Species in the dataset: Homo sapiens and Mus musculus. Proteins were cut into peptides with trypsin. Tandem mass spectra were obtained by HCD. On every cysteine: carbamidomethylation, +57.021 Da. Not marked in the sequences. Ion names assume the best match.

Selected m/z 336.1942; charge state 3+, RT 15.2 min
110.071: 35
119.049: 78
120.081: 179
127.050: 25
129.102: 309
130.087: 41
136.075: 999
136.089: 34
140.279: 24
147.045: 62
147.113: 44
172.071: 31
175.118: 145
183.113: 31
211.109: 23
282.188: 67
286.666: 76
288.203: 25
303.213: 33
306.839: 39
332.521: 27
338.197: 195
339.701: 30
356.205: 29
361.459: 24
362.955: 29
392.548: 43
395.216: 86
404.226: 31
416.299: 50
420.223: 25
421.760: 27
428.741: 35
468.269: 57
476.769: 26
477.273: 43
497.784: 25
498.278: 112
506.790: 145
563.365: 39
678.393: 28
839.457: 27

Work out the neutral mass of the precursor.
It is 1005.561 Da, since (m/z − 1.00728) × 3 gives that value.

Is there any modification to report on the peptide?
The answer is no.

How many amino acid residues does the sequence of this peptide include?
It has 8 residues.

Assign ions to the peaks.
F immonium: 120.081
y1-H2O: 129.102
y1-NH3: 130.087
y1: 147.113
b2-NH3: 183.113
y4^2: 282.188
y2: 303.213
y5^2: 339.701
y6-H2O^2: 395.216
y6^2: 404.226
y3: 416.299
y7^2: 468.269
y4: 563.365
y5: 678.393

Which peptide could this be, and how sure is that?
AKEDFLRK
Confidence in the match: firm, 99%